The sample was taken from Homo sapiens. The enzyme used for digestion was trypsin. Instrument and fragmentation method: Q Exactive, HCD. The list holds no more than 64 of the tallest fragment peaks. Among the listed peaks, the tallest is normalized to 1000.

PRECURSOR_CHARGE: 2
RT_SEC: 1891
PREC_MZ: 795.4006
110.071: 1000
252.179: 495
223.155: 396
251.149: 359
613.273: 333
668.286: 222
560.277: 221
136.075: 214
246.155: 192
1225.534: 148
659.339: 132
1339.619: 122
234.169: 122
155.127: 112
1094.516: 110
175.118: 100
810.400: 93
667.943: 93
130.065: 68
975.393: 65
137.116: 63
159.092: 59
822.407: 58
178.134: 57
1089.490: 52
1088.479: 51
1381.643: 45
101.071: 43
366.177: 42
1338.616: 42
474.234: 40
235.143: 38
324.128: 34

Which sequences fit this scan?
#1 HLDTLTEHYDIPK[+8.0142] | 0.90

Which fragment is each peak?
110.071: H immonium, 136.075: Y immonium, 137.116: y1-H2O, 155.127: y1, 223.155: a2, 234.169: y2-H2O, 251.149: b2, 252.179: y2, 366.177: b3, 474.234: b8^2, 613.273: b10^2, 810.400: b7, 1225.534: b10, 1338.616: b11

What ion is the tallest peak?
m/z 110.071 = H immonium; the immonium ion of histidine.

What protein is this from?
Protein FAM32A (FAM32A, Q9Y421), residues 95 to 107.